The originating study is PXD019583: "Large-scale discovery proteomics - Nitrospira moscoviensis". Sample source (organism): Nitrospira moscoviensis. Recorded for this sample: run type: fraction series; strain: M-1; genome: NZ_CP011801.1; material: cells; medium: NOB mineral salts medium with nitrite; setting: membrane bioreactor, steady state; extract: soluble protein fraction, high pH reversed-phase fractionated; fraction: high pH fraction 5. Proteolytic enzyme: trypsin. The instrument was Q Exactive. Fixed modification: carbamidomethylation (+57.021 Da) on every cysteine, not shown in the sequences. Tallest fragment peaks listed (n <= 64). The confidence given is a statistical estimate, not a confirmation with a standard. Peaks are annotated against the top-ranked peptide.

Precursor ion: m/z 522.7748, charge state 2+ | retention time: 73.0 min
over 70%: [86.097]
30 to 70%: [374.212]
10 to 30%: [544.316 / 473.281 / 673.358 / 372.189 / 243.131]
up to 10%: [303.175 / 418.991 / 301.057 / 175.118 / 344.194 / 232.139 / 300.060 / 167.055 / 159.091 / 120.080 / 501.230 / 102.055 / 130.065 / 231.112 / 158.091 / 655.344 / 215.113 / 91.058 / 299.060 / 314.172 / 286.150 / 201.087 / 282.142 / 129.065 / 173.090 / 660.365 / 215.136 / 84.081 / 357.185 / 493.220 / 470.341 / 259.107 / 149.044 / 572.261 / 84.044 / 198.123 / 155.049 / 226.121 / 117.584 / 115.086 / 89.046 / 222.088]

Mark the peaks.
y1 175.118
y2 232.139
y3 303.175
y4 374.212
y5 473.281
y6 544.316
y7 673.358
b2 259.107
b3 372.189
b4 501.230
y1-17 158.091
y2-17 215.113
y3-17 286.150
y4-17 357.185
y7-18 655.344
a1 84.044
a2 231.112
a3 344.194
int(AG) 129.065
int(EA-28) 173.090
int(EA) 201.087
int(IE-28) 215.136
int(IE) 243.131
L/I immonium 86.097
E immonium 102.055
F immonium 120.080

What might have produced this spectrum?
(pyro)-QFIEAVAAGR, very strong, 99%

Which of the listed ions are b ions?
b2, b3 and b4.

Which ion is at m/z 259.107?
Peak m/z 259.107 -> b2: the first 2 residues (QF), charge 1+.

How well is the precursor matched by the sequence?
By calculation the m/z is 522.7773, which means an error of -4.7 ppm.

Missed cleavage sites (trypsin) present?
No site was missed.